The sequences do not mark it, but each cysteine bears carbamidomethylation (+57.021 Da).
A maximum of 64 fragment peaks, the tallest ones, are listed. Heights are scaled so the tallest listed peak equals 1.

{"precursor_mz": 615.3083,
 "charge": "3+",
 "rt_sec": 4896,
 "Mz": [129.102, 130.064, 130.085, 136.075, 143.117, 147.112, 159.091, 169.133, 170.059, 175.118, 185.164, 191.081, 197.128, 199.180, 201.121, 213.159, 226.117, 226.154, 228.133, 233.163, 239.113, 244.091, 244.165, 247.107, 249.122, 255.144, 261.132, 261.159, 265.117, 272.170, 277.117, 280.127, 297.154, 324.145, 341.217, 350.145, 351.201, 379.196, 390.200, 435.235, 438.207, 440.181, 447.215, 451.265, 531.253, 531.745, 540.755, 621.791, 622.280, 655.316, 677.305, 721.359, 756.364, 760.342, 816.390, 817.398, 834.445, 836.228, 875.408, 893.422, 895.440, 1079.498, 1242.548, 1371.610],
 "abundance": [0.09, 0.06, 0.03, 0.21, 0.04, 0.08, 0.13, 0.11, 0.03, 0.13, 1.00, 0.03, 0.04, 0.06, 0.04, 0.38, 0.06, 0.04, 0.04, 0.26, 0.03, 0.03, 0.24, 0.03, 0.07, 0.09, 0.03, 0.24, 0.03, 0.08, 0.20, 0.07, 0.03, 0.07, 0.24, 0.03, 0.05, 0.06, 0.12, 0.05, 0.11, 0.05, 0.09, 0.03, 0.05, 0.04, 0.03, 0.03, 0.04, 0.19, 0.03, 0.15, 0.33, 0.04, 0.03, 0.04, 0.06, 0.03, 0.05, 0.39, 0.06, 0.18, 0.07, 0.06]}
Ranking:
1) VILFEYWHTGYYPR (99%)
Precursor mass error: -3.4 ppm
Cleavages seen: 10 of 13
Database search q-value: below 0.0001
Source protein: Putative monohem cytochrome c (NITMOv2_3641, A0A0K2GGE8)
Position in protein: 329-342
Measured neutral mass: 1842.903 Da
Annotation: 136.075 [immonium Y] | 159.091 [immonium W] | 175.118 [y1] | 185.164 [a2] | 213.159 [b2] | 233.163 [int(LF-CO)] | 239.113 [int(HT)] | 249.122 [int(FE-CO)] | 255.144 [y2-NH3] | 261.159 [int(LF)] | 272.170 [y2] | 277.117 [int(FE)] | 324.145 [int(WH)] | 390.200 [int(LFE)] | 435.235 [y3] | 438.207 [y7-H2O^2+] | 440.181 [int(FEY)] | 447.215 [y7^2+] | 531.253 [y8-H2O^2+] | 531.745 [y8-NH3^2+] | 621.791 [y9^2+] | 655.316 [y5] | 677.305 [y10-H2O^2+] | 756.364 [y6] | 816.390 [y12^2+] | 875.408 [y7-H2O] | 893.422 [y7] | 1079.498 [y8] | 1371.610 [y10]

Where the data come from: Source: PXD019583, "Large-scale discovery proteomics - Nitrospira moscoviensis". Material from Nitrospira moscoviensis was analysed. Experimental condition: run type: fraction series; strain: M-1; genome: NZ_CP011801.1; material: cells; medium: NOB mineral salts medium with nitrite; setting: membrane bioreactor, steady state; extract: soluble protein fraction, high pH reversed-phase fractionated; fraction: high pH fraction 6. Enzymatic digestion was performed using trypsin. The data come from Q Exactive.